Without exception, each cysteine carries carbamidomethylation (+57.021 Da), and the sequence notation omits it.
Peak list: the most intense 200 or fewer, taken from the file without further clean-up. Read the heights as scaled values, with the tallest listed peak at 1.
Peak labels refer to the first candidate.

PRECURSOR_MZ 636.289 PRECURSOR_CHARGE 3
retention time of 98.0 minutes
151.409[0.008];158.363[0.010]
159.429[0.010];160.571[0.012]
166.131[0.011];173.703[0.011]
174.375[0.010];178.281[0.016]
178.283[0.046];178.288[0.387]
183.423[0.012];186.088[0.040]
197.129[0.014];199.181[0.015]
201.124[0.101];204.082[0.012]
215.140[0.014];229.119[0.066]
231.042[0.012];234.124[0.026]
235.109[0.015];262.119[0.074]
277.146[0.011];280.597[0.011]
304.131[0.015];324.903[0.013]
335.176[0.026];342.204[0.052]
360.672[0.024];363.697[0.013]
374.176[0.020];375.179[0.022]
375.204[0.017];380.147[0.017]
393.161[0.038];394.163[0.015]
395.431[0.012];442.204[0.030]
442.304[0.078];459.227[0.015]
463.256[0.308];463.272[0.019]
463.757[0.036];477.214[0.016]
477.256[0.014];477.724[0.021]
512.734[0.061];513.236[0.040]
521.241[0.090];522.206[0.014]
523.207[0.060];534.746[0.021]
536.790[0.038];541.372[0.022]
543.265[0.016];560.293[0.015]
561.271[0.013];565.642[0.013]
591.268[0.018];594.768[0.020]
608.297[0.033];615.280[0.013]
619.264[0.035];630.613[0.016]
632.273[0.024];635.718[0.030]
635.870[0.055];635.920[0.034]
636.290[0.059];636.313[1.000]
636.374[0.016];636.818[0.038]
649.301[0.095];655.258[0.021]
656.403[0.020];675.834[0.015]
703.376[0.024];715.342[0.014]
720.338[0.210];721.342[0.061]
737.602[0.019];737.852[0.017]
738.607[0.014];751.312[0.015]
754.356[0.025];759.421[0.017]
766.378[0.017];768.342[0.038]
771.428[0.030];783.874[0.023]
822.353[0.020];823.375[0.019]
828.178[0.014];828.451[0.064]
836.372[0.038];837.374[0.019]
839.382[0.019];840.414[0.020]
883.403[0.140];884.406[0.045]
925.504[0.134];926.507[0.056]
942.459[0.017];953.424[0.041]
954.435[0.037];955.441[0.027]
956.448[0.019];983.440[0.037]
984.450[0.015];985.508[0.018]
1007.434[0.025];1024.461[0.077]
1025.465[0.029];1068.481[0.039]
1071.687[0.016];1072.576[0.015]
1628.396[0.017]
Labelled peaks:
ion	m/z
a2	234.124
b2	262.119
y3	335.176
y7^2	360.672
b3	393.161
b3 13C	394.163
y8^2	442.204
y9^2	477.724
y5	521.241
b4-NH3	523.207
y10^2	534.746
precursor-NH3^3	630.613
y6-NH3	632.273
precursor^3	636.290
y6	649.301
b5	655.258
y7	720.338
y7 13C	721.342
b6-NH3	751.312
b6	768.342
b7-NH3	822.353
y15^2	823.375
b7	839.382
y8	883.403
y8 13C	884.406
b8	953.424
b8 13C	954.435
b8 13C2	955.441
b8 13C3	956.448
b9-NH3	1007.434
b9	1024.461
b9 13C	1025.465
y10	1068.481
Candidate: FNMFDLANAYAQGEGMK, probability 0.99
Formula: C84H123N21O26S2
Calculated mass: 1905.8390 Da
Share of listed intensity explained: 29%
Backbone bonds with an ion: 11 of 16
Source protein: Isocitrate lyase (aceA, P0A9G6)
Location: 360-376
Protein's organism: Escherichia coli
Observed mass: 1905.845 Da
Termini: one end was not made by the enzyme
Residues whose order the peaks leave open: F1-N2, F4-D5, G13-E14, G15-K17

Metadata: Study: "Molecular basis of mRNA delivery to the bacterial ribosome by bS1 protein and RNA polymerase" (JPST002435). The sample is from Escherichia coli. Sample conditions: fraction: peptide SEC fraction 10. Proteolysis: trypsin. Run on Orbitrap Fusion Lumos, fragmented with HCD.